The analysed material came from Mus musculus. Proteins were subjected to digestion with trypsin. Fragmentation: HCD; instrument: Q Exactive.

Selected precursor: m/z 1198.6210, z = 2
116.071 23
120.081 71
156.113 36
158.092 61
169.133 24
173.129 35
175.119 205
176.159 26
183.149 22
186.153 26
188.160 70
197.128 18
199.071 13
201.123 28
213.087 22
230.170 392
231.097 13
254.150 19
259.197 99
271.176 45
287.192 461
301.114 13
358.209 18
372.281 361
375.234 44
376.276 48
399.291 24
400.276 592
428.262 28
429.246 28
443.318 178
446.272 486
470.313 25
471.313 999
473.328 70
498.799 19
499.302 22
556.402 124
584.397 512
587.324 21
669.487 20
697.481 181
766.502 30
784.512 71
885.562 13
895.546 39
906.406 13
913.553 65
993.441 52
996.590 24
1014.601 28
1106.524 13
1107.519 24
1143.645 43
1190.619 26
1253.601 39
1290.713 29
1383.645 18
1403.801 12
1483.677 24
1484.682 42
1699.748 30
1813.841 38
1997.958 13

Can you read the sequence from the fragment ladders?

The neutral mass of the precursor (m/z 1198.6210, 2+) is 2395.227 Da.

For the y series, read from the C-terminus and start from water plus a proton (19.018):
y1 175.119: +156.101 = R
y3 375.234: +200.115 = maybe L/I + S, or T + V; order not shown
y4 446.272: +71.038 = A
y 906.406: +460.134 = residues not identified by this step
y 993.441: +87.035 = S
y 1106.524: +113.083 = L/I
y 1253.601: +147.077 = F
y 1483.677: +230.076 = maybe E + T; order not shown
y 1699.748: +216.071 = maybe D + T, or E + S; order not shown
How far from the last y ion to MH+? 696.49 = residues not identified by this step

Take a proton (1.007) as the start and read the b series from the N-terminus:
b1 287.192: +286.185 = G with the terminal +229.16
b2 400.276: +113.084 = L/I
b3 471.313: +71.037 = A
b4 584.397: +113.084 = L/I
b5 697.481: +113.084 = L/I
b6 784.512: +87.031 = S
b7 913.553: +129.041 = E
b8 1014.601: +101.048 = T
b9 1143.645: +129.044 = E
b10 1290.713: +147.068 = F
b11 1403.801: +113.088 = L/I

Combined: (tmt)-GLALLSETEFLS[gap 460.134]A[gap 200.115]R. These steps give only the mass of each gap. L stands for leucine or isoleucine, which have the same mass.

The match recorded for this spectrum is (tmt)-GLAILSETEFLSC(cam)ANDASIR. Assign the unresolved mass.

460.134 Da is C(cam)AND, whose residues add up to 460.138.
200.115 Da is SI, whose residues add up to 200.116.
Peptide mass: 2395.226 Da (calculated).

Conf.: 99%
Peak identities:
imm. F	120.081
y1-NH3	158.092
int LS-CO	173.129
y1	175.119
int LS	201.123
int ET-H2O	213.087
tag ion	230.170
int ET	231.097
a1	259.197
y2-NH3	271.176
b1	287.192
int AND	301.114
y3-NH3	358.209
a2	372.281
y3	375.234
b2	400.276
y4-H2O	428.262
y4-NH3	429.246
a3	443.318
y4	446.272
b3	471.313
a4	556.402
b4	584.397
a5	669.487
b5	697.481
b6-H2O	766.502
b6	784.512
a7	885.562
b7-H2O	895.546
y8	906.406
b7	913.553
y9	993.441
b8-H2O	996.590
b8	1014.601
y10	1106.524
b9	1143.645
y11	1253.601
b10	1290.713
b11	1403.801
y13	1483.677
y13 iso1	1484.682
y15	1699.748